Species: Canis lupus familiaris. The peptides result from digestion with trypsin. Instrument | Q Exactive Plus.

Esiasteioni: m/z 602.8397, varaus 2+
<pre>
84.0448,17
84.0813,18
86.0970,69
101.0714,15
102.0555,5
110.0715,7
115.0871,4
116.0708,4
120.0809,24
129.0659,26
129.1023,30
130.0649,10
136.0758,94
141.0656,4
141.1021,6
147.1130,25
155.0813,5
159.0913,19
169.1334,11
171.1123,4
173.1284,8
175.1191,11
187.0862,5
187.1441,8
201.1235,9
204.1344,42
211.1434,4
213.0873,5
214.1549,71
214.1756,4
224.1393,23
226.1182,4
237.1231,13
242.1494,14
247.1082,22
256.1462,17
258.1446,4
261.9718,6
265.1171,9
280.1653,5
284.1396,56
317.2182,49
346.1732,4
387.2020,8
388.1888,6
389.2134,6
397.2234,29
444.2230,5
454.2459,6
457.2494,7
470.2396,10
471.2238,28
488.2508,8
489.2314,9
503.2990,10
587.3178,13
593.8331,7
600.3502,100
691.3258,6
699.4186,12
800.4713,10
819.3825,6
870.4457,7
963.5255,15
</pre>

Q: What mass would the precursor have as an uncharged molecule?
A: Multiplying (m/z − 1.00728) by 2 gives a neutral mass of 1203.665 Da.

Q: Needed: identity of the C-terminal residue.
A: K, lysine.

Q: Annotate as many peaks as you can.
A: 147.1130 is y1; 204.1344 is y2; 317.2182 is y3; 503.2990 is y4; 600.3502 is y5; 699.4186 is y6; 800.4713 is y7; 963.5255 is y8; 242.1494 is b2; 129.1023 is y1-18; 224.1393 is b2-18; 387.2020 is b3-18; 388.1888 is b3-17; 488.2508 is b4-18; 489.2314 is b4-17; 587.3178 is b5-18; 870.4457 is b7-18; 101.0714 is a1; 214.1549 is a2; 593.8331 is p-18(2+); 171.1123 is int LG; 173.1284 is int TV-28; 201.1235 is int TV; 237.1231 is int YT-28; 247.1082 is int YT-18; 256.1462 is int PW-28; 265.1171 is int YT; 284.1396 is int PW; 397.2234 is int PWL; 454.2459 is int PWLG; 84.0448 is Q-17 immonium; 84.0813 is K-17 immonium; 86.0970 is L/I immonium; 136.0758 is Y immonium; 159.0913 is W immonium

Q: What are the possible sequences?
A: QIYTVPWLGK, 99%

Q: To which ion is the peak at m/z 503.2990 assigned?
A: m/z 503.2990 represents y4, namely the last 4 residues (WLGK), charge 1+.

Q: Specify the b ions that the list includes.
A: b2.

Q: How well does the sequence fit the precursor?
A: Since the calculated m/z is 602.8399, the error works out to -0.3 ppm.

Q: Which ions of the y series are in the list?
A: y1, y2, y3, y4, y5, y6, y7 and y8.